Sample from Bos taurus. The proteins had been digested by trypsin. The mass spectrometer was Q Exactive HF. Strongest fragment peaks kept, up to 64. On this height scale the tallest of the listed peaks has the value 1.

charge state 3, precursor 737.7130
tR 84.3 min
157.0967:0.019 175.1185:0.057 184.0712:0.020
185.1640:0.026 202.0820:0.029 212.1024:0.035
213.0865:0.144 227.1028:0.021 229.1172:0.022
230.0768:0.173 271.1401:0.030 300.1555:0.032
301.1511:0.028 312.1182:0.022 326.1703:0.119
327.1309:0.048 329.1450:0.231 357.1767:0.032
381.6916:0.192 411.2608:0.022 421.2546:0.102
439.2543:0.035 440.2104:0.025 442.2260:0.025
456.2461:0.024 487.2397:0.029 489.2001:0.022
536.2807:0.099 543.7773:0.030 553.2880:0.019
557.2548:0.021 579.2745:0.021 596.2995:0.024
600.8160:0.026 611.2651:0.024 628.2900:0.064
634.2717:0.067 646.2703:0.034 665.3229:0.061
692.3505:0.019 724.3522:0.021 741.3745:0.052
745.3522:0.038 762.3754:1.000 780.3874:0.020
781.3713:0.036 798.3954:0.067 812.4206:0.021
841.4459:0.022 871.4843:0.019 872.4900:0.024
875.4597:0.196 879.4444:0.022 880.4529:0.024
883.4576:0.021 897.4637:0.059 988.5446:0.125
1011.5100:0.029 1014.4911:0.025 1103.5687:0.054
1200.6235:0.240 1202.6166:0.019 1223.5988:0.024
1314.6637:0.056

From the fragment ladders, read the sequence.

Neutral mass 2210.117 Da (precursor m/z 737.7130, 3+).

From a start of water plus a proton (19.018), the y ions read from the C-terminal end:
y1 175.1185: +156.1007 = R
y3 421.2546: +246.1361 = a gap consistent with F + V
y4 536.2807: +115.0261 = D
y5 665.3229: +129.0422 = E
y6 762.3754: +97.0525 = P
y7 875.4597: +113.0843 = L/I
y8 988.5446: +113.0849 = L/I
y9 1103.5687: +115.0241 = D
y10 1200.6235: +97.0548 = P
y11 1314.6637: +114.0402 = N
Gap from the last y ion to MH+: 896.46 = a gap of unknown composition

Start at 1.007 (a proton) and follow the b series from the N-terminus:
b2 230.0768: +229.0695 = a gap consistent with D + N
b3 329.1450: +99.0682 = V
b4 442.2260: +113.0810 = L/I
b5 557.2548: +115.0288 = D
b6 628.2900: +71.0352 = A
b7 741.3745: +113.0845 = L/I
b8 798.3954: +57.0209 = G
b9 897.4637: +99.0683 = V
b10 1011.5100: +114.0463 = N

Partial sequence: [229.0695]VLDALGVNPDLLPED[246.1361]R. L = Leu or Ile.

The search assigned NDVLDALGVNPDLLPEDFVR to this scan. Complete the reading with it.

229.0695: ND, 229.070 by calculation
246.1361: FV, 246.137 by calculation
Its calculated mass is 2210.122 Da, and the precursor gives 2210.117.

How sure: 99%
Peak labels:
157.0967	int GV
175.1185	y1
202.0820	a2
212.1024	int NP
213.0865	int PD
227.1028	int PE
229.1172	int LD
230.0768	b2
271.1401	int GVN
300.1555	int LDA
301.1511	a3
312.1182	b3-NH3
326.1703	int PDL
327.1309	int NPD
329.1450	b3
357.1767	int DALG
381.6916	y6++
421.2546	y3
439.2543	int PDLL
440.2104	int NPDL
442.2260	b4
489.2001	int PEDF
536.2807	y4
543.7773	y9-NH3++
557.2548	b5
600.8160	y10++
611.2651	b6-NH3
628.2900	b6
665.3229	y5
724.3522	b7-NH3
741.3745	b7
745.3522	y6-NH3
762.3754	y6
780.3874	b8-H2O
781.3713	b8-NH3
798.3954	b8
875.4597	y7
897.4637	b9
988.5446	y8
1011.5100	b10
1103.5687	y9
1200.6235	y10
1314.6637	y11